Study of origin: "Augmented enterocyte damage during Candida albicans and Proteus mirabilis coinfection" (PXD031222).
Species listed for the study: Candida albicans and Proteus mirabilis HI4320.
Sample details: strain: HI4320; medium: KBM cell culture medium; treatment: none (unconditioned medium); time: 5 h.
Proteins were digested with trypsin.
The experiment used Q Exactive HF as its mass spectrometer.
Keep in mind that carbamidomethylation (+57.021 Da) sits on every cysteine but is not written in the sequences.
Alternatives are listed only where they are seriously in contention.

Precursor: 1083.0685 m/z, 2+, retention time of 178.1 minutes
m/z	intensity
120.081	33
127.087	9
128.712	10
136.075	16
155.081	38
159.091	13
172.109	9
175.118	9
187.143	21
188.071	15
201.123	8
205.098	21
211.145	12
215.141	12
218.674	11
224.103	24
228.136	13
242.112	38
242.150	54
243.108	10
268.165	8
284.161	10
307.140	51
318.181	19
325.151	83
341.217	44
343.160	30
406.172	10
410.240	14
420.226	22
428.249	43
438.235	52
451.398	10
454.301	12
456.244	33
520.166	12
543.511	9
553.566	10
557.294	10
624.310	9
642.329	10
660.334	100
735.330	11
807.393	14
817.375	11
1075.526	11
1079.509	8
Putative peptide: IQVLSEYNQVIAFPGSTLW
ID confidence: 0.90
Close rivals: none close
Molecular formula: C102H153N23O29
Bond coverage: 8 of 18
Protein: Quinone-dependent D-lactate dehydrogenase (dld, B4ETB6)
Residues: 107-125
Taxon: Proteus mirabilis
Specificity: one end was not made by the enzyme
What each peak is:
mz,ion
205.098,y1 +W
318.181,y2 +L
660.334,y6
807.393,y7 +F
242.150,b2 +IQ
341.217,b3 +V
454.301,b4 +L
1075.526,b9
642.329,y6-H2O
224.103,int. PGS-H2O
242.112,int. PGS
343.160,int. PGST
406.172,int. YNQ
428.249,int. QVLS
456.244,int. PGSTL
120.081,imm(F)
136.075,imm(Y)
159.091,imm(W)